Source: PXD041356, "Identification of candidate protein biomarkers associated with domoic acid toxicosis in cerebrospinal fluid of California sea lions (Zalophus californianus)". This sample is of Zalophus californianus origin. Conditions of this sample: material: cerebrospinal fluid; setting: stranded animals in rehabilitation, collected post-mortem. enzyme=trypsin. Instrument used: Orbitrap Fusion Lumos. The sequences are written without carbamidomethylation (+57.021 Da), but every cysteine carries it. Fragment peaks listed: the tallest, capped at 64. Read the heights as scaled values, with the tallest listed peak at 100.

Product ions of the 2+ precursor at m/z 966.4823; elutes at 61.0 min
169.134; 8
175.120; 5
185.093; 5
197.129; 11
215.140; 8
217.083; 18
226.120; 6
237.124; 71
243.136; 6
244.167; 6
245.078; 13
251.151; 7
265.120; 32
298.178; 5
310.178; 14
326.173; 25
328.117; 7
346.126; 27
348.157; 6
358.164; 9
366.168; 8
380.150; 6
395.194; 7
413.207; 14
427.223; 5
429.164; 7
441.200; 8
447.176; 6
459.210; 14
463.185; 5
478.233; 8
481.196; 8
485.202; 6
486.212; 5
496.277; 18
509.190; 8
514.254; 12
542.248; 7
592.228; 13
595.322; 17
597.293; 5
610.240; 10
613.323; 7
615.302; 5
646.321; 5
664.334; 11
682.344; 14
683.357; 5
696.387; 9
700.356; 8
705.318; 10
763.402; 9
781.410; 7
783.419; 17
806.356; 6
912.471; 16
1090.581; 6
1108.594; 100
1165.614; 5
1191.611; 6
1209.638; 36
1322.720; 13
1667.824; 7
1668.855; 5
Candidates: {"TYTDELTPVESTVSVYK": "almost certain, 99%"}
Modifications: none; Elemental formula: C86H134N18O32; Precursor mass error: +4.6 ppm; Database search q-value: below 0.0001; Source protein: NADH dehydrogenase [ubiquinone] iron-sulfur protein 3, mitochondrial (NDUFS3, A0A6J2BWN7); Protein positions: 144-160; Taxon: Zalophus californianus; Neutral mass: 1930.950 Da; Order taken from the database: T1-Y2, P8-V9, T12-V13, S14-V15, Y16-K17
Fragment ions:
- 310.178: y2
- 496.277: y4
- 696.387: y6
- 783.419: y7
- 912.471: y8
- 1108.594: y10
- 1209.638: y11
- 1322.720: y12
- 1667.824: y15
- 265.120: b2
- 366.168: b3
- 481.196: b4
- 610.240: b5
- 1090.581: y10-H2O
- 348.157: b3-H2O
- 463.185: b4-H2O
- 592.228: b5-H2O
- 705.318: b6-H2O
- 806.356: b7-H2O
- 237.124: a2
- 169.134: int PV-CO
- 197.129: int PV
- 215.140: int LT
- 217.083: int TD
- 243.136: int EL
- 245.078: int DE
- 298.178: int TPV
- 326.173: int PVE
- 328.117: int TDE-H2O
- 346.126: int TDE
- 358.164: int DEL
- 380.150: int YTD
- 413.207: int PVES
- 427.223: int TPVE
- 459.210: int TDEL
- 509.190: int YTDE
- 514.254: int PVEST
- 613.323: int PVESTV